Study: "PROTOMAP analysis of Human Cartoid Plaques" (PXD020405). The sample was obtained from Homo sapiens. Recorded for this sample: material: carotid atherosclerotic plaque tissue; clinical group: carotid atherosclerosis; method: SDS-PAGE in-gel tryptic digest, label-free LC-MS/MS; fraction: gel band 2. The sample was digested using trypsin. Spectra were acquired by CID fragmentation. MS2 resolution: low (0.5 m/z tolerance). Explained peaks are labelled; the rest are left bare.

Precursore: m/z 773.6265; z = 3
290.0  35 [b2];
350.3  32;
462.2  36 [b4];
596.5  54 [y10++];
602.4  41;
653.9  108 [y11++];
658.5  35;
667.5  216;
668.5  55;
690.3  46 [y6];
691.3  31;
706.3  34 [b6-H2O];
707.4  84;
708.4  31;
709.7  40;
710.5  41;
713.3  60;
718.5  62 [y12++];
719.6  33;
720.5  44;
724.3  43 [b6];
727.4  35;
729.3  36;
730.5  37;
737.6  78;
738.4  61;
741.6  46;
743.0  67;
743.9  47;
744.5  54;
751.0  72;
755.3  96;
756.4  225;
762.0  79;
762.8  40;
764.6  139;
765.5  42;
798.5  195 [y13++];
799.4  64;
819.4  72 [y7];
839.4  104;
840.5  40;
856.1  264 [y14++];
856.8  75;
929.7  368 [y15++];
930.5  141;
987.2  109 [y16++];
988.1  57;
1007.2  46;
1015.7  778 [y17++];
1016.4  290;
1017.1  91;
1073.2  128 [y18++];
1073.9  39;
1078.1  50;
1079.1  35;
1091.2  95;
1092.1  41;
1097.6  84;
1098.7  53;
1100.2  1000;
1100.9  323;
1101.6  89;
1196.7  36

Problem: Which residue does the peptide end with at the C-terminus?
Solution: K = lysine.

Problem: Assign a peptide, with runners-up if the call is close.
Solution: C[+71.0371]DGDFDC[+57.0215]EDRTDEANC[+57.0215]PTK
Probability: 0.90

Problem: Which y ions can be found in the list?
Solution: y6, y7, y10, y11, y12, y13, y14, y15, y16, y17 and y18.

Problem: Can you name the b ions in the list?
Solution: b2, b4 and b6.

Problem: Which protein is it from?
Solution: Basement membrane-specific heparan sulfate proteoglycan core protein (HSPG2, P98160), residues 344 to 362.